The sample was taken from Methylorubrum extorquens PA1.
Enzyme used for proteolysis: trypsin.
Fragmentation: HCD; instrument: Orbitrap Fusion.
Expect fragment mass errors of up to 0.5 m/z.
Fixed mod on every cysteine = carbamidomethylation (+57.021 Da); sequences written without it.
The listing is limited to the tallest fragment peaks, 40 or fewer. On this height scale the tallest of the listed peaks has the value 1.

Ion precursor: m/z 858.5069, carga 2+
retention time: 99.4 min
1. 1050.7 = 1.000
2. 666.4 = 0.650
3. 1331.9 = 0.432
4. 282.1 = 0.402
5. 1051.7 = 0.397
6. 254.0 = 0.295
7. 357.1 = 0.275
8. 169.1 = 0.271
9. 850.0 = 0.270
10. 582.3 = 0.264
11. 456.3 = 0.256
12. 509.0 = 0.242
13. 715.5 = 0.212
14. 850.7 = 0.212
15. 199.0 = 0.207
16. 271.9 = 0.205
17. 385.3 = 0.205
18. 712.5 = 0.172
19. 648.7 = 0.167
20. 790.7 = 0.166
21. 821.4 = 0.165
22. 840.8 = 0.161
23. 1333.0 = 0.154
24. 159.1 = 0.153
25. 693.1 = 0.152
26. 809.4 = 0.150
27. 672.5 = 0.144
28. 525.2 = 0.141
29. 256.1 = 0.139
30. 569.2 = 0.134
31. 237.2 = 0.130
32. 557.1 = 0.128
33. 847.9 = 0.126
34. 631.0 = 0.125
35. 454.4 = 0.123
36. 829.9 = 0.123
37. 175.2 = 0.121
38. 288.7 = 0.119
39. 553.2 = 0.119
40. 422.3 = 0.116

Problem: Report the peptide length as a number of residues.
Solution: The peptide has 17 residues.

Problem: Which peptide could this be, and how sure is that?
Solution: {"SSPIPALPIEAALPALR": "near certain, 99%"}

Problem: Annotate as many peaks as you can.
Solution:
456.3 y4
1050.7 y10
1331.9 y13
385.3 b4
666.4 b7
454.4 a5
175.2 y1 or b2
1051.7 y10 iso1
1333.0 y13 iso1

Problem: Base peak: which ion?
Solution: Ion y10 is the peak at m/z 1050.7: the last 10 residues (PIEAALPALR), charge 1+.

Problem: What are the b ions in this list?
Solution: b4 and b7.

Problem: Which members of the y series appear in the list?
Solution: y4, y10 and y13.

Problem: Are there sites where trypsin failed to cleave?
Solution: No site was missed.